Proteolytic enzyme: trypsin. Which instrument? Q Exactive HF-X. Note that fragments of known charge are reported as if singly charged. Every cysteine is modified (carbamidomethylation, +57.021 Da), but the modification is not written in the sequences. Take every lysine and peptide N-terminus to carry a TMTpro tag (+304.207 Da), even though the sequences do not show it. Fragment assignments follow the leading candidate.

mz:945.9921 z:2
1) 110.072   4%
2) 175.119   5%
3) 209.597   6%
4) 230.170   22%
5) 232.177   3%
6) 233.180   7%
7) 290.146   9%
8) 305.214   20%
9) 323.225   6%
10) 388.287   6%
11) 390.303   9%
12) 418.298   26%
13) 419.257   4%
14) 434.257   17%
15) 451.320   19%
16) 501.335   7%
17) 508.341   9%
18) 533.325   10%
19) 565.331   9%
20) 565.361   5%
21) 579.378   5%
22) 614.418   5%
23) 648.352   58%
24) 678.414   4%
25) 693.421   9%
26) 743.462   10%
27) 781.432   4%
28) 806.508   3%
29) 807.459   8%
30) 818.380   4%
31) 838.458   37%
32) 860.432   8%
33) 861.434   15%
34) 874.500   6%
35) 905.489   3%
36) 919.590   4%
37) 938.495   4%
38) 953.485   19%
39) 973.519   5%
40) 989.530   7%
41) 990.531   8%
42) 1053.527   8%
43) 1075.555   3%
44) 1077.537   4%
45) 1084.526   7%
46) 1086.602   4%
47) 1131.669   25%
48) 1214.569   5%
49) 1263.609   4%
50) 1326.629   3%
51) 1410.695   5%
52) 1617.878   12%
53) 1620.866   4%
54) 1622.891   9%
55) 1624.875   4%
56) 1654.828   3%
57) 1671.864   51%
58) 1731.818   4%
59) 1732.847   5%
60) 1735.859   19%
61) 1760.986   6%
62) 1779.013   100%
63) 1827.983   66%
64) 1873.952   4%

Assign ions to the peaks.
451.320 [y1]; 565.361 [y2]; 781.432 [y4]; 838.458 [y5]; 953.485 [y6]; 1084.526 [y7]; 418.298 [b1]; 565.331 [b2]; 678.414 [b3]; 807.459 [b4]; 938.495 [b5]; 1053.527 [b6]; 1326.629 [b9]; 501.335 [b2-CH4SO]; 614.418 [b3-CH4SO]; 743.462 [b4-CH4SO]; 874.500 [b5-CH4SO]; 989.530 [b6-CH4SO]; 390.303 [a1]; 305.214 [cleaved tag]; 990.531 [b6-CH4SO iso1]

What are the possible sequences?
LM(ox)IEMDGSENK
Confidence: secure

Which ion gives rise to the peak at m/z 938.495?
The annotation at m/z 938.495 is b5, which stands for the first 5 residues (LMIEM), charge 1+.

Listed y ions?
y1, y2, y4, y5, y6 and y7.

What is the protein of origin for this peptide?
phosphopyruvate hydratase (LOC103066218, A0A9F5MZE3), residues 124 to 134.

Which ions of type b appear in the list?
b1, b2, b3, b4, b5, b6 and b9.